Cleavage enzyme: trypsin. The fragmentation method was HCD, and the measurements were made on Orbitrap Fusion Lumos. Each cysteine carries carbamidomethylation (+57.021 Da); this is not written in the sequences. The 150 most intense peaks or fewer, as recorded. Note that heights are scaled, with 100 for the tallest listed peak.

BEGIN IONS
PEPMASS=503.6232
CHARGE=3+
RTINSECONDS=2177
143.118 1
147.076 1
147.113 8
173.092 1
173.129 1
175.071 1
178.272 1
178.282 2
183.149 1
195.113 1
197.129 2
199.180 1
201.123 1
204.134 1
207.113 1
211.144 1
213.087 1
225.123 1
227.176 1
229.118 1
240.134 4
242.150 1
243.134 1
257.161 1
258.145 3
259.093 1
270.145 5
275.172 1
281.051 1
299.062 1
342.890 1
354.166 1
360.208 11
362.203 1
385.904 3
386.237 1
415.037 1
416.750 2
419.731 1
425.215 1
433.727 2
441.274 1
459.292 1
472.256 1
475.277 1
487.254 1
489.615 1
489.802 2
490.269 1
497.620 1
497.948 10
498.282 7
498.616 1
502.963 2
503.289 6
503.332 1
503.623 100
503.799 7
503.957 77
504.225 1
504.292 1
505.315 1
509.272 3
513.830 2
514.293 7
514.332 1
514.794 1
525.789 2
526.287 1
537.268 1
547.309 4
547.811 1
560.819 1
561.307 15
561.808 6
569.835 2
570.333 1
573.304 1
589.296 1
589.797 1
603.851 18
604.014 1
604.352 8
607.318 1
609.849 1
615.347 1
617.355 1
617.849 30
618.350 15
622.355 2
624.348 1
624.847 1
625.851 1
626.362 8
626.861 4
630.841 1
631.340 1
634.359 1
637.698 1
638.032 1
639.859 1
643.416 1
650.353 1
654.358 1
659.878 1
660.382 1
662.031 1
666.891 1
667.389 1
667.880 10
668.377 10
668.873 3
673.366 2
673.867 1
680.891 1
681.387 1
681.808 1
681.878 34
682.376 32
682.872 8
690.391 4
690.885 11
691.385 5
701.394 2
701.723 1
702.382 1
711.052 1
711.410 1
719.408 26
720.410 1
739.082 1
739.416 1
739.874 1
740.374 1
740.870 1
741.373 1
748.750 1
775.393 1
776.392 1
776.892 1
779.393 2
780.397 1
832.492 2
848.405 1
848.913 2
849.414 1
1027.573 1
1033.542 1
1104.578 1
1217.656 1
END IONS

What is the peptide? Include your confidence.
#1 [-17.0265]-QLEEARRLAALQK: 99%

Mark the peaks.
503.62 parent(3+), 503.96 parent(3+) isotope, 681.88 b12(2+), 682.38 b12(2+) isotope, 617.85 b11(2+), 618.35 b11(2+) isotope, 561.31 b10(2+), 497.95 parent-17(3+), 147.11 y1, 682.87 b12(2+) 2nd isotope, 498.28 parent-17(3+) isotope, 561.81 b10(2+) isotope, 258.15 y2-17, 385.90 y10(3+), 197.13 a2, 569.84 y10-17(2+), 513.83 y9(2+), 525.79 b9(2+), 433.73 b7(2+), 673.37 b12-17(2+), 1104.58 b10-17, 504.29 parent(3+) 2nd isotope, 634.36 y11-17(2+), 225.12 b2, 505.32 y9-17(2+), 354.17 b3, 514.33 y9(2+) isotope, 275.17 y2, 497.62 parent-18(3+), 526.29 b9(2+) isotope, 257.16 y2-18, 570.33 y10-17(2+) isotope, 673.87 b12-17(2+) isotope, 386.24 y10(3+) isotope, 1217.66 b11-17, 498.62 parent-17(3+) 2nd isotope, 459.29 y4, 1033.54 b9-17, 425.22 b7-17(2+), 207.11 b2-18, 643.42 y6, 490.27 b8(2+)